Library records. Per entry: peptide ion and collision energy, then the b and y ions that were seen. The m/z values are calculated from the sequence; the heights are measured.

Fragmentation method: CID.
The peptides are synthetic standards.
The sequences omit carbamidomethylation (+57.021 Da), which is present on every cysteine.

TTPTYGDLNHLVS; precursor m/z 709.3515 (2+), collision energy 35
607.296	3 b11²⁺;
608.304	100 y11²⁺;
656.830	30 b12²⁺;
682.388	2 y6;
854.437	5 y8;
1017.500	2 y9;
1213.585	2 b11;
1215.600	7 y11

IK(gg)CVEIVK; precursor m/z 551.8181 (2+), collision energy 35
246.181	9 y2;
294.192	1 y5²⁺;
356.229	14 b2;
359.265	12 y3;
372.689	2 b5²⁺;
374.207	2 y6²⁺;
429.231	4 b6²⁺;
478.765	2 b7²⁺;
488.308	12 y4;
495.276	71 y7²⁺;
516.260	8 b3;
587.376	11 y5;
615.328	6 b4;
744.371	13 b5;
747.407	100 y6;
857.455	17 b6;
956.523	26 b7;
989.545	6 y7

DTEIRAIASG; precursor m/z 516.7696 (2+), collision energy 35
163.071	15 y2;
217.082	6 b2;
234.108	30 y3;
343.677	2 b6²⁺;
346.124	7 b3;
347.193	3 y4;
400.219	8 b7²⁺;
408.732	5 y8²⁺;
418.230	5 y5;
435.738	20 b8²⁺;
459.209	10 b4;
479.254	86 b9²⁺;
574.331	17 y6;
615.310	7 b5;
686.347	8 b6;
687.415	17 y7;
799.431	100 b7;
816.457	15 y8;
870.468	75 b8

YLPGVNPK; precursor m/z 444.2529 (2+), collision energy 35
277.155	51 b2;
306.179	64 y6²⁺;
514.298	1 y5;
611.351	100 y6

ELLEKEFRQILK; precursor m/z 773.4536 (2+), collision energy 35
243.134	47 b2;
260.197	3 y2;
356.218	52 b3;
371.703	12 b6²⁺;
373.281	3 y3;
402.758	5 y6²⁺;
467.279	63 y7²⁺;
485.261	53 b4;
501.340	2 y4;
523.287	1 b8²⁺;
531.327	29 y8²⁺;
587.317	23 b9²⁺;
595.848	43 y9²⁺;
613.356	5 b5;
643.859	12 b10²⁺;
652.390	93 y10²⁺;
657.441	8 y5;
700.401	8 b11²⁺;
708.932	30 y11²⁺;
742.398	13 b6;
933.552	1 y7;
1045.568	1 b8;
1061.647	100 y8;
1173.626	2 b9;
1190.689	33 y9;
1286.710	21 b10;
1303.773	16 y10

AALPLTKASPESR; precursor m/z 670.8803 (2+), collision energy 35
262.151	13 y2;
353.218	2 b4;
438.233	5 y8²⁺;
466.302	2 b5;
488.246	6 y4;
494.775	2 y9²⁺;
543.301	100 y10²⁺;
567.350	3 b6;
575.278	14 y5;
599.843	18 y11²⁺;
635.362	2 y12²⁺;
646.315	26 y6;
766.482	5 b8;
774.410	14 y7;
853.514	4 b9;
875.458	16 y8;
988.542	4 y9;
1079.609	9 b11;
1085.595	20 y10

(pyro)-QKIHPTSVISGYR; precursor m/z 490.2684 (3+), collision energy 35
175.119	1 y1;
240.134	3 b2;
241.622	6 y4²⁺;
298.164	13 y5²⁺;
338.182	5 y2;
344.692	7 b6²⁺;
347.698	1 y6²⁺;
353.218	2 b3;
388.208	3 b7²⁺;
391.214	1 y7²⁺;
395.204	35 y3;
437.743	24 b8²⁺;
482.236	100 y4;
537.801	6 b10²⁺;
558.793	3 y10²⁺;
566.311	3 b11²⁺;
595.320	51 y5;
615.336	4 y11²⁺;
688.378	4 b6;
694.388	5 y6;
775.410	5 b7;
781.420	13 y7;
874.478	25 b8;
882.468	2 y8;
979.521	2 y9;
987.562	3 b9

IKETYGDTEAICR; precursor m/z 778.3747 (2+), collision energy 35
242.186	7 b2;
335.150	10 y2;
371.229	15 b3;
448.234	7 y3;
454.722	2 b8²⁺;
472.277	7 b4;
519.271	21 y4;
635.340	20 b5;
648.313	11 y5;
692.361	6 b6;
721.833	60 y12²⁺;
749.361	55 y6;
807.388	24 b7;
864.388	18 y7;
908.436	4 b8;
921.409	100 y8;
1037.479	11 b9;
1084.473	58 y9;
1108.516	6 b10;
1185.521	63 y10;
1221.600	12 b11;
1314.563	94 y11;
1381.630	4 b12

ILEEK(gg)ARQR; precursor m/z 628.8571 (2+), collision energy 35
227.175	15 b2;
303.178	22 y2;
356.218	6 b3;
386.730	99 y5²⁺;
399.721	8 b6²⁺;
451.252	100 y6²⁺;
459.279	7 y3;
477.772	5 b7²⁺;
485.261	12 b4;
515.773	37 y7²⁺;
530.316	7 y4;
541.801	6 b8²⁺;
572.315	66 y8²⁺;
727.398	8 b5;
772.454	5 y5;
798.436	4 b6;
901.496	1 y6;
954.537	32 b7;
1030.539	5 y7;
1082.595	30 b8

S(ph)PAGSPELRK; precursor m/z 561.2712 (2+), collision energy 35
265.058	2 b2;
303.214	2 y2;
321.700	3 y5²⁺;
336.096	3 b3;
365.216	2 y6²⁺;
393.117	1 b4;
393.727	8 y7²⁺;
416.298	9 y3;
429.246	93 y8²⁺;
477.772	100 y9²⁺;
480.149	4 b5;
488.218	5 b9²⁺;
545.341	3 y4;
642.393	14 y5;
706.244	2 b7;
729.425	3 y6;
786.447	27 y7;
857.484	3 y8;
975.430	4 b9

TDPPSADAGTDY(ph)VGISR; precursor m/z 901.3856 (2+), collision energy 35
432.257	1 y4;
569.257	1 b6;
684.284	1 b7;
744.822	1 y14²⁺;
755.321	2 b8;
774.355	2 y6;
793.348	100 y15²⁺;
812.342	2 b9;
1047.451	3 y9;
1118.488	4 y10;
1233.515	3 y11;
1304.552	1 y12;
1370.515	1 b13;
1488.637	1 y14;
1540.620	1 b15

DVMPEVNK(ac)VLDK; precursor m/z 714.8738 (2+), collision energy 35
215.103	2 b2;
262.140	2 y2;
346.143	6 b3;
375.224	3 y3;
542.306	100 y9²⁺;
572.238	1 b5;
607.826	48 y10²⁺;
644.398	1 y5;
657.360	1 y11²⁺;
671.307	5 b6;
758.441	4 y6;
857.509	2 y7;
955.455	1 b8;
986.552	1 y8;
1054.524	3 b9;
1083.604	56 y9;
1167.608	2 b10;
1214.645	4 y10;
1282.635	2 b11

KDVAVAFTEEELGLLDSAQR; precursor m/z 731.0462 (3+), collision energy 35
244.129	2 b2;
288.640	4 y5²⁺;
303.178	10 y2;
343.198	3 b3;
345.182	2 y6²⁺;
374.215	14 y3;
401.725	2 y7²⁺;
414.235	3 b4;
416.732	2 b8²⁺;
430.235	5 y8²⁺;
461.247	33 y4;
486.777	1 y9²⁺;
513.303	15 b5;
545.774	3 b10²⁺;
551.299	2 y10²⁺;
576.274	100 y5;
584.340	11 b6;
610.296	6 b11²⁺;
615.820	9 y11²⁺;
666.838	38 b12²⁺;
680.341	6 y12²⁺;
689.358	61 y6;
695.348	29 b13²⁺;
751.891	38 b14²⁺;
802.442	19 y7;
804.399	8 y14²⁺;
808.432	81 b15²⁺;
832.456	8 b8;
839.918	21 y15²⁺;
859.463	51 y8;
865.946	65 b16²⁺;
889.452	3 y16²⁺;
909.462	41 b17²⁺;
924.971	3 y17²⁺;
944.981	24 b18²⁺;
961.499	7 b9;
972.547	7 y9;
974.505	7 y18²⁺;
1009.010	26 b19²⁺;
1032.018	7 y19²⁺;
1090.542	3 b10;
1101.590	1 y10;
1219.584	8 b11;
1332.668	3 b12;
1389.690	2 b13

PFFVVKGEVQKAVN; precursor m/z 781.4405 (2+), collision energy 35
245.128	7 b2;
392.197	18 b3;
431.261	4 y4;
491.265	24 b4;
536.311	1 y10²⁺;
559.320	4 y5;
566.313	1 b10²⁺;
590.334	26 b5;
630.361	11 b11²⁺;
658.388	9 y6;
659.380	9 y12²⁺;
665.880	50 b12²⁺;
715.414	100 b13²⁺;
718.429	10 b6;
732.914	3 y13²⁺;
844.452	24 y8;
904.493	9 b8;
972.547	16 y9;
1003.561	13 b9;
1071.616	10 y10;
1131.620	14 b10;
1170.684	4 y11;
1259.715	5 b11;
1317.753	2 y12;
1330.752	2 b12